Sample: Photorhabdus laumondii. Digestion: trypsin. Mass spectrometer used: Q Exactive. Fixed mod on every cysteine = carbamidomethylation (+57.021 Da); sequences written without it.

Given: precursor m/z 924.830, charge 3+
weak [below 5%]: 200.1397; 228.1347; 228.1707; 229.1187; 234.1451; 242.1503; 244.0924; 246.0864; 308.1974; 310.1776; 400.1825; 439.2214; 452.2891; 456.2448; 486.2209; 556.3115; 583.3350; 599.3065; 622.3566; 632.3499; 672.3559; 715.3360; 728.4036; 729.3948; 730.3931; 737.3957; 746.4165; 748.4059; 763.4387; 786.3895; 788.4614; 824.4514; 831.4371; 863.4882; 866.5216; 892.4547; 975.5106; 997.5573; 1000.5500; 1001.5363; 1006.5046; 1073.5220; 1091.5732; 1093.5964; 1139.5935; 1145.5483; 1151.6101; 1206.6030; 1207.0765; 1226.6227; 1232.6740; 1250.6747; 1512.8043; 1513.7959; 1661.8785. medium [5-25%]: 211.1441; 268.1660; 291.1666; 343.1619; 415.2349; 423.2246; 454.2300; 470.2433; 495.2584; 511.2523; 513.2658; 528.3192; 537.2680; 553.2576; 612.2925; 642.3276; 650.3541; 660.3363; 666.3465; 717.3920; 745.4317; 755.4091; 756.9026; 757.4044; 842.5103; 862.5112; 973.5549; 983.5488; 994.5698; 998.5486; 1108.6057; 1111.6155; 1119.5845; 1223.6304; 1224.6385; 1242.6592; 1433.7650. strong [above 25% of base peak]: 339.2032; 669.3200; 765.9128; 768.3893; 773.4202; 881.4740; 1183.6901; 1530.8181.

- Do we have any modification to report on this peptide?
  None.

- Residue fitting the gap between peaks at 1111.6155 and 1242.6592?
  The gap comes to 131.0437. The residue that fits is methionine (M), residue mass 131.0405.

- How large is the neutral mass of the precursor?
  2771.468 Da, from (m/z − 1.00728) × 3.

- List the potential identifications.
    TGSPGIFLPLQMPPIDNILVGTGYGSK | confident

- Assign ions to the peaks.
  234.15 = y2 | 291.17 = y3 | 454.23 = y4 | 511.25 = y5 | 669.32 = y7 | 768.39 = y8 | 881.47 = y9 | 1108.61 = y11 | 1223.63 = y12 | 1433.77 = y14 | 717.39 = y14^2 | 1530.82 = y15 | 765.91 = y15^2 | 831.44 = y16^2 | 343.16 = b4 | 400.18 = b5 | 513.27 = b6 | 660.34 = b7 | 773.42 = b8 | 983.55 = b10 | 1111.62 = b11 | 1242.66 = b12 | 1091.57 = y11-NH3 | 1206.60 = y12-NH3 | 1512.80 = y15-H2O | 1513.80 = y15-NH3 | 756.90 = y15-H2O^2 | 757.40 = y15-NH3^2 | 495.26 = b6-H2O | 642.33 = b7-H2O | 755.41 = b8-H2O | 1093.60 = b11-H2O | 1224.64 = b12-H2O | 632.35 = a7 | 745.43 = a8 | 200.14 = int. NI-CO | 211.14 = int. LP | 228.13 = int. NI | 229.12 = int. ID | 242.15 = int. LQ | 268.17 = int. PGI | 308.20 = int. PPI | 339.20 = int. PLQ | 415.23 = int. PGIF | 423.22 = int. PPID | 452.29 = int. LPLQ | 456.24 = int. IDNI | 470.24 = int. PLQM | 528.32 = int. PGIFL | 537.27 = int. PPIDN | 650.35 = int. PPIDNI

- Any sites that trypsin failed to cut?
  There are none.